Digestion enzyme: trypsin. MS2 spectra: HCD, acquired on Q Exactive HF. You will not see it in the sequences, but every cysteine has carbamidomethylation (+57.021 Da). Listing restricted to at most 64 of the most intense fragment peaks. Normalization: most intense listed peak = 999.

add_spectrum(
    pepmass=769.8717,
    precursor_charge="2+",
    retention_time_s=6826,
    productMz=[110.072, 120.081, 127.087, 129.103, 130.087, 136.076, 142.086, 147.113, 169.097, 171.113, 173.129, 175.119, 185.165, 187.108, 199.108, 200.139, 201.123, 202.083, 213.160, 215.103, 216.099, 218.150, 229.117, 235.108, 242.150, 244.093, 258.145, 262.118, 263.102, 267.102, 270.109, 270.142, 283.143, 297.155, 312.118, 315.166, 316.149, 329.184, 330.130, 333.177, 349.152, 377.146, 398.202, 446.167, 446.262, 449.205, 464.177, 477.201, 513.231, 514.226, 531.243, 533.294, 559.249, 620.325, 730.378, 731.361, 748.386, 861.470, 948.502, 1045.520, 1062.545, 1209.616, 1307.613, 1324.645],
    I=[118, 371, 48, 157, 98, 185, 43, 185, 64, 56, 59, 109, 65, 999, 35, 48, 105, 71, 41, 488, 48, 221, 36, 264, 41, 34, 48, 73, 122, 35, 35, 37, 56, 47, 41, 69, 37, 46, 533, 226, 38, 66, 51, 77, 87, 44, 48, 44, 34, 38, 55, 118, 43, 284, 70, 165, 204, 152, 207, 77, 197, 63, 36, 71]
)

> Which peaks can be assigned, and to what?
y1 +K (147.113), y2 +A (218.150), y3 +D (333.177), y4 +I (446.262), y5 +S (533.294), y6 +S (620.325), y7 +Q (748.386), y8 +I (861.470), y9 +S (948.502), y10 +N (1062.545), y11 +F (1209.616), y12 +D (1324.645), b2 +DV (215.103), b3 +D (330.130), b4 +F (477.201), y1-H2O (129.103), y1-NH3 (130.087), y2-H2O (200.139), y2-NH3 (201.123), y3-H2O (315.166), y3-NH3 (316.149), y7-H2O (730.378), y7-NH3 (731.361), y10-NH3 (1045.520), y12-NH3 (1307.613), b3-H2O (312.118), a2 (187.108), a4 (449.205), internal-NS (202.083), internal-QS (216.099), internal-ID (229.117), internal-DF-CO (235.108), internal-IQ (242.150), internal-FN (262.118), internal-DF (263.102), internal-SIQ (329.184), internal-FNS (349.152), internal-DFN (377.146), internal-DFNS (464.177), imm F (120.081)

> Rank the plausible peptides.
DVDFNSIQSSIDAK
Conf.: confident

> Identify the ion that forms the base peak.
The peak at m/z 187.108 comes from a2, that is, the first 2 residues (DV), charge 1+, minus CO.

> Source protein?
SHSP domain-containing protein (hsp-43, B0M0L8, Caenorhabditis elegans), residues 166 to 179.

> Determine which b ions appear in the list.
b2, b3 and b4.